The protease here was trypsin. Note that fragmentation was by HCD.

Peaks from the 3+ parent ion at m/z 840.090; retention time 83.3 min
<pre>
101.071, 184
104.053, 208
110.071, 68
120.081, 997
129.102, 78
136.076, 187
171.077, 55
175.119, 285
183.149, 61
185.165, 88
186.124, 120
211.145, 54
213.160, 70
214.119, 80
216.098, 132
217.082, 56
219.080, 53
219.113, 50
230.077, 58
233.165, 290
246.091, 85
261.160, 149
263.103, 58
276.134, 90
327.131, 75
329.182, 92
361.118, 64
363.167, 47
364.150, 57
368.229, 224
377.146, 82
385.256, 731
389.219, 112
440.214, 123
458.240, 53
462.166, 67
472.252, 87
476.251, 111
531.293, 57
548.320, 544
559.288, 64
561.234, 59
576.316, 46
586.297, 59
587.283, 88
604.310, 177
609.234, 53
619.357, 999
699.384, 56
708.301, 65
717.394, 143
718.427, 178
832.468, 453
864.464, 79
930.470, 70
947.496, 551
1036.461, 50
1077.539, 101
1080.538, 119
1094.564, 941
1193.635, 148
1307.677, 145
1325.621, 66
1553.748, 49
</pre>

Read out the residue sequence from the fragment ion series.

The precursor ion (m/z 840.090, charge 3+) has a neutral mass of 2517.248 Da.

y ladder (C-terminus first), start = water + proton (19.018):
y1 175.119: +156.101 = R
y3 385.256: +210.137 = a gap, perhaps L/I + P
y4 548.320: +163.064 = Y
y5 619.357: +71.037 = A
y6 718.427: +99.070 = V
y7 832.468: +114.041 = N
y8 947.496: +115.028 = D
y9 1094.564: +147.068 = F
y10 1193.635: +99.071 = V
y11 1307.677: +114.042 = N
y13 1553.748: +246.071 = a gap, perhaps D + M
How far from the last y ion to MH+? 964.51 = a stretch of undetermined residues

Reading the b ions from the N-terminus, with a proton (1.007) as the start:
b2 261.160: +260.153 = a gap, perhaps F + L/I
b3 389.219: +128.059 = Q
b4 476.251: +87.032 = S
b 604.310: +128.059 = a gap, perhaps Q, or A + G
b 717.394: +113.084 = L/I
b 864.464: +147.070 = F
b 1080.538: +216.074 = a gap, perhaps C + L/I, or D + T, or E + S
b 1325.621: +245.083 = a gap, perhaps M + N

Between the cleavages of b 864.464 and y 1553.748, by the precursor mass: 101.05 = T
Between the cleavages of b 1080.538 and y 1553.748, by the precursor mass: 115.02 = D
Between the cleavages of b 1080.538 and y 1307.677, by the precursor mass: 131.05 = M

These steps get as far as {260.153}QS{128.059}LFTDMNVFDNVAY{210.137}R, leaving the gaps open. Read L as L or I.

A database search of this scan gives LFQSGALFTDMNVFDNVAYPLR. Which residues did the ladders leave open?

260.153 = LF (calculated 260.152)
128.059 = GA (calculated 128.059)
210.137 = PL (calculated 210.137)
The peptide's calculated mass is 2517.236 Da.

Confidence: near certain, 99%
Peaks accounted for: 101.071 [imm. Q], 104.053 [imm. M], 120.081 [imm. F], 136.076 [imm. Y], 175.119 [y1], 183.149 [internal-PL-CO], 186.124 [internal-NV-CO], 211.145 [internal-PL], 214.119 [internal-NV], 216.098 [internal-QS], 217.082 [internal-TD], 230.077 [internal-DN], 233.165 [a2], 246.091 [internal-MN], 261.160 [b2], 263.103 [internal-FD], 276.134 [internal-FQ], 329.182 [internal-SGAL], 361.118 [internal-DMN], 363.167 [internal-FQS], 364.150 [internal-FTD], 368.229 [y3-NH3], 377.146 [internal-FDN], 385.256 [y3], 389.219 [b3], 458.240 [b4-H2O], 462.166 [internal-TDMN], 476.251 [b4], 531.293 [y4-NH3], 548.320 [y4], 576.316 [a6], 586.297 [b6-H2O], 587.283 [b6-NH3], 604.310 [b6], 619.357 [y5], 699.384 [b7-H2O], 717.394 [b7], 718.427 [y6], 832.468 [y7], 864.464 [b8], 930.470 [y8-NH3], 947.496 [y8], 1077.539 [y9-NH3], 1080.538 [b10], 1094.564 [y9], 1193.635 [y10], 1307.677 [y11], 1325.621 [b12], 1553.748 [y13]